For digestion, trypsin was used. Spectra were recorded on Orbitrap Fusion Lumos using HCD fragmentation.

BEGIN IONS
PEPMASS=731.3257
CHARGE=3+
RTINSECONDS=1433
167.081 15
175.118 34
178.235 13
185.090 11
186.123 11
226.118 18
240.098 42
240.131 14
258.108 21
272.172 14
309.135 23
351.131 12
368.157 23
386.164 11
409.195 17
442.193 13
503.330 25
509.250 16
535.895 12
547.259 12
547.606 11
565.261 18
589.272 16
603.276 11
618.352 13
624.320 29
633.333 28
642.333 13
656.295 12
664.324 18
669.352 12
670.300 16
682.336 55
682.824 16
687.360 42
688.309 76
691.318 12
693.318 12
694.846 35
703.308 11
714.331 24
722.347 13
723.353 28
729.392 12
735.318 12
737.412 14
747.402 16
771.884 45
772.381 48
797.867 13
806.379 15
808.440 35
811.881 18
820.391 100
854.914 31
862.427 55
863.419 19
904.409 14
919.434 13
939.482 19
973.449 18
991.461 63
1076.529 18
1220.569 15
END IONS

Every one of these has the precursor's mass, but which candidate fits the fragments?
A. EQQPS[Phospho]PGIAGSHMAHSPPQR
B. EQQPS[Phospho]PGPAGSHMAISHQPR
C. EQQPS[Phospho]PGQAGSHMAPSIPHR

B, EQQPS[Phospho]PGPAGSHMAISHQPR.

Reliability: 0.99
Peak annotations:
- 175.12: y1
- 272.17: y2
- 624.32: y5
- 737.41: y6
- 808.44: y7
- 939.48: y8
- 1076.53: y9
- 694.85: y13^2+
- 723.35: y14^2+
- 771.88: y15^2+
- 688.31: y19^3+
- 258.11: b2
- 386.16: b3
- 854.91: y17-98^2+
- 240.10: b2-18
- 368.16: b3-18
- 226.12: internal GPA
- 772.38: y15^2+ M+1